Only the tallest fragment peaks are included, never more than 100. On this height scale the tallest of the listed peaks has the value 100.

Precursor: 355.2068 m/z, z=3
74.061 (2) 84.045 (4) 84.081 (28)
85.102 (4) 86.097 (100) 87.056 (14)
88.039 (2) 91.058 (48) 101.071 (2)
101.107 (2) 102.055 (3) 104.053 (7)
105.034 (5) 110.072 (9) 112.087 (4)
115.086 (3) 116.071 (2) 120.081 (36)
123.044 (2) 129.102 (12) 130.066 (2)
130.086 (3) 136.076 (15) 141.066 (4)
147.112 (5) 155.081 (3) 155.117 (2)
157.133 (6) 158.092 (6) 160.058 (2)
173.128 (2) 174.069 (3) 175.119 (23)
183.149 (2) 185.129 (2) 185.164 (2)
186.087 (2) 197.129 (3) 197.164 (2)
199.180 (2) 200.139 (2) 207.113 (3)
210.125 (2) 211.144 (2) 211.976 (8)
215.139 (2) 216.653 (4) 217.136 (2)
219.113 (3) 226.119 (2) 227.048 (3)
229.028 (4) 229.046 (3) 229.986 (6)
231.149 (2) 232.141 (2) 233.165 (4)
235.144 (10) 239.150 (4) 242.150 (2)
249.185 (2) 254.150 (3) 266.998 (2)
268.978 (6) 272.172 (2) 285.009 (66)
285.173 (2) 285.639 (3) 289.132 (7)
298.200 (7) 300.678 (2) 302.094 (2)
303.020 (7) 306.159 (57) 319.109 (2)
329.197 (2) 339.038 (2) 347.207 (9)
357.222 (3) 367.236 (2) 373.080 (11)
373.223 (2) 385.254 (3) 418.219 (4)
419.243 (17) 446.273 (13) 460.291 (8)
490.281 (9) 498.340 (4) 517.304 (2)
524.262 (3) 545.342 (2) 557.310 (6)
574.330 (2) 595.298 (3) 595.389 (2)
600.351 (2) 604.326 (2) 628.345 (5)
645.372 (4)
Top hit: KAFLNAIMR, probability 99%
Error: -2.1 ppm; Matched intensity: 50%; Backbone bonds with an ion: 7 of 8; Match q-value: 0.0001; Residues the ladder does not order: K1-A2
Ion assignments: 175.119 is y(1) +R | 306.159 is y(2) +M | 419.243 is y(3) +I | 210.125 is y(3)(2+) | 490.281 is y(4) +A | 604.326 is y(5) +N | 200.139 is b(2) +KA | 347.207 is b(3) +F | 460.291 is b(4) +L | 574.330 is b(5) +N | 645.372 is b(6) +A | 158.092 is y(1)-NH3 | 289.132 is y(2)-NH3 | 329.197 is b(3)-H2O | 557.310 is b(5)-NH3 | 628.345 is b(6)-NH3 | 101.107 is a(1) | 157.133 is internal AI-CO | 185.129 is internal AI | 186.087 is internal NA | 219.113 is internal AF | 84.081 is Imm-K-NH3 | 86.097 is Imm-L/I | 87.056 is Imm-N | 104.053 is Imm-M | 112.087 is Imm-R-NH3 | 120.081 is Imm-F

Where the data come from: Species in the dataset: Homo sapiens and Mus musculus. Proteins were subjected to digestion with trypsin. Spectrometer: Q Exactive.